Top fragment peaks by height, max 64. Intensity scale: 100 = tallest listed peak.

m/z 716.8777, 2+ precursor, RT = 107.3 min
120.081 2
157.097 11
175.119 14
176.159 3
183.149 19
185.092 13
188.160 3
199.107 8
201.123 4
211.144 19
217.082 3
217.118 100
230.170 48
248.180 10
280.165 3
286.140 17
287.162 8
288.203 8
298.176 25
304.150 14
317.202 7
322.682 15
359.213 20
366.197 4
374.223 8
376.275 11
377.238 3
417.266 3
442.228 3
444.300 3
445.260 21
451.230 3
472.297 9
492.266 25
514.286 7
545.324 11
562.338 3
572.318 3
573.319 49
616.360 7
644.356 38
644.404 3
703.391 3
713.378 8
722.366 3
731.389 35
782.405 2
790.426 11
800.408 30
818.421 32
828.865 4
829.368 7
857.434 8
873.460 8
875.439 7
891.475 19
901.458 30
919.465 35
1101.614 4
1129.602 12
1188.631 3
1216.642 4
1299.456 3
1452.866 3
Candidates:
1) [TMT6plex]-SGAQASSTPLSPT, probability 0.99
Mods: a TMT 6/10/11-plex tag on the N-terminus
Molecular formula: C57[13C]4H102N15[15N]O23
Error: +0.0 ppm
Explained intensity: 76%
Cleavages seen: 10 of 12
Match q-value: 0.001
From protein: Prelamin-A/C (LMNA, P02545)
Organism: Homo sapiens
Measured neutral mass: 1431.741 Da
Peptide ends: one end was not made by the enzyme
Order not shown by the fragments: P9-L10, P12-T13
Marked peaks: y2 = 217.118; y3 = 304.150; y5 = 514.286; b1 = 317.202; b2 = 374.223; b3 = 445.260; b4 = 573.319; b5 = 644.356; b6 = 731.389; b7 = 818.421; b8 = 919.465; b10 = 1129.602; b11 = 1216.642; y2-H2O = 199.107; y3-H2O = 286.140; b6-H2O = 713.378; b7-H2O = 800.408; b8-H2O = 901.458; a3 = 417.266; a4 = 545.324; a5 = 616.360; a6 = 703.391; a7 = 790.426; a8 = 891.475; a10 = 1101.614; internal SP-CO = 157.097; internal PL-CO = 183.149; internal SP = 185.092; internal LS = 201.123; internal PL = 211.144; internal PLS-H2O = 280.165; internal PLS = 298.176; whole tag = 230.170

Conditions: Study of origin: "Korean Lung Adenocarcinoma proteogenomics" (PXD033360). Sample species: Homo sapiens. Cryo-pulverized tissue lysed in 8 M urea, reduced, alkylated, LysC/trypsin digested, TMT 10-plex labelled, high-pH reversed-phase fractionated (24 fractions), nanoLC C18 50 cm, 180 min gradient, Q Exactive DDA HCD. Experimental condition: material: lung tissue; clinical group: never-smoker lung adenocarcinoma without EGFR or ALK alteration; extract: tryptic peptides, high-pH reversed-phase fraction, global proteome; fraction: 2. The enzyme used for digestion was trypsin. The instrument was Q Exactive, and the fragmentation method was HCD.